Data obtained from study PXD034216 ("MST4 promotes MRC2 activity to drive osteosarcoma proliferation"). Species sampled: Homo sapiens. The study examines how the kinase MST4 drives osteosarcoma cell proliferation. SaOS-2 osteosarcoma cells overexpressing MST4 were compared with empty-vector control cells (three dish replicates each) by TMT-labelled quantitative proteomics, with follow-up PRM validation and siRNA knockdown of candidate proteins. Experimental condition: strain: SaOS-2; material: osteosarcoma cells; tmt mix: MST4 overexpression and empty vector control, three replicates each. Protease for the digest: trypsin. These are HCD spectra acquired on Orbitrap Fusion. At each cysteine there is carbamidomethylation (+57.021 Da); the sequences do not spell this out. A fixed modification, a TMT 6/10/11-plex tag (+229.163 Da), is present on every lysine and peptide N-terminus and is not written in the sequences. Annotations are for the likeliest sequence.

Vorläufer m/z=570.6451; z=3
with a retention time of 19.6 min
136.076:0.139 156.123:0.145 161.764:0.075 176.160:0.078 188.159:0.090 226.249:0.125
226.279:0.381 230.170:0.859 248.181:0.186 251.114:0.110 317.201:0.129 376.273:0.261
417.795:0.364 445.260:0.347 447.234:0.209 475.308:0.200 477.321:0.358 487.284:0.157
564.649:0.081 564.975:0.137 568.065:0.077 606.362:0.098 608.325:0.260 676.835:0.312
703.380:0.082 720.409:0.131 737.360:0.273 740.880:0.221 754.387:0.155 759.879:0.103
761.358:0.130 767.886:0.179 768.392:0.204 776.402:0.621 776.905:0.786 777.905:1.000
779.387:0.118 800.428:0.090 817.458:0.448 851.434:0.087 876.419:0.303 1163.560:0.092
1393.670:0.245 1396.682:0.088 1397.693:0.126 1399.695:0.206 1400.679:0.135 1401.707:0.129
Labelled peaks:
376.273	y1
477.321	y2
606.362	y3
720.409	y4
817.458	y5
487.284	y6^2
317.201	b1
445.260	b2
608.325	b3
737.360	b4
447.234	b5^2
703.380	y4-NH3
800.428	y5-NH3
564.649	precursor-H2O^3
564.975	precursor-NH3^3
136.076	imm(Y)
230.170	intact tag
Proposed sequence: SQYERPNETK - confident
PTMs: only the fixed ones
Precursor error: -0.9 ppm
Matched intensity: 36%
Backbone bonds with an ion: 9 of 9
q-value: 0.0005
Observed mass: 1708.913 Da
Order not shown by the fragments: none